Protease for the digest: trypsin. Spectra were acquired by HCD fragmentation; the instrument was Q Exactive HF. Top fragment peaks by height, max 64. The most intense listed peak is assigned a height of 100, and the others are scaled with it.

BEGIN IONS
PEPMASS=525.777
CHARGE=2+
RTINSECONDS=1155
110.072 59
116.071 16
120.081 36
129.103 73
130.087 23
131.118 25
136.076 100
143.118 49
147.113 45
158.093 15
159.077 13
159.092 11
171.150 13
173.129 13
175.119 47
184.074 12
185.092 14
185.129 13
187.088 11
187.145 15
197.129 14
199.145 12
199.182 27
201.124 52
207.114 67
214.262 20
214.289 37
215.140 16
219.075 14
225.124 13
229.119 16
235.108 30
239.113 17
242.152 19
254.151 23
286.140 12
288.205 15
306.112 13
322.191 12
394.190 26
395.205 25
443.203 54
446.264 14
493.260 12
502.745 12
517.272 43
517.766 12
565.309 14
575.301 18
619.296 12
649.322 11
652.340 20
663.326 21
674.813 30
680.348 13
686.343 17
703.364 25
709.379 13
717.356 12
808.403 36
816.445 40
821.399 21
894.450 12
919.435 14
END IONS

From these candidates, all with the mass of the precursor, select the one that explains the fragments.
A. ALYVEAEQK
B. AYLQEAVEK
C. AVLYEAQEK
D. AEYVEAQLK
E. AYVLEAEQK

B, i.e. AYLQEAVEK.

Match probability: 98%
Ions assigned: 136.076 imm(Y), 129.103 y1-H2O, 207.114 a2, 147.113 y1, 517.272 prec-NH3++, 816.445 y7, 235.108 b2, 703.364 y6, 130.087 y1-NH3, 575.301 y5, 686.343 y6-NH3, 446.264 y4